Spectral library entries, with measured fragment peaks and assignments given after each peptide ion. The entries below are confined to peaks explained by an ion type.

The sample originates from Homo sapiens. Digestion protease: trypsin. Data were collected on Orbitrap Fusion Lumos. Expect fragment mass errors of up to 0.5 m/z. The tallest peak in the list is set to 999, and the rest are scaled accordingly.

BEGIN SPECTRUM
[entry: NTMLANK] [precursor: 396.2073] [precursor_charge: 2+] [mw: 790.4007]
#|ProductMz|relative abundance|label
1|129.12|999|y1-H2O
2|147.11|382|y1
3|188.20|280|a2
4|198.14|296|b2-H2O
5|216.15|193|b2
6|261.13|412|y2
7|319.23|185|a3
8|332.22|472|y3
9|387.39|183|precursor-H2O 2+
10|445.27|780|y4
11|576.44|240|y5
END SPECTRUM
Estimated confidence: very strong, 98%

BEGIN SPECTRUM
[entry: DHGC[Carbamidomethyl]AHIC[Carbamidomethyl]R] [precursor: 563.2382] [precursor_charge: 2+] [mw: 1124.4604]
#|ProductMz|relative abundance|label
1|253.06|790|b2
2|437.35|266|y7 2+
3|470.33|176|b4
4|505.58|915|y8 2+
5|540.97|229|b5
6|554.07|999|precursor-H2O 2+
7|816.36|290|y6
8|873.36|735|y7
9|874.37|358|y7 M+1
END SPECTRUM
Estimated confidence: very strong, 99%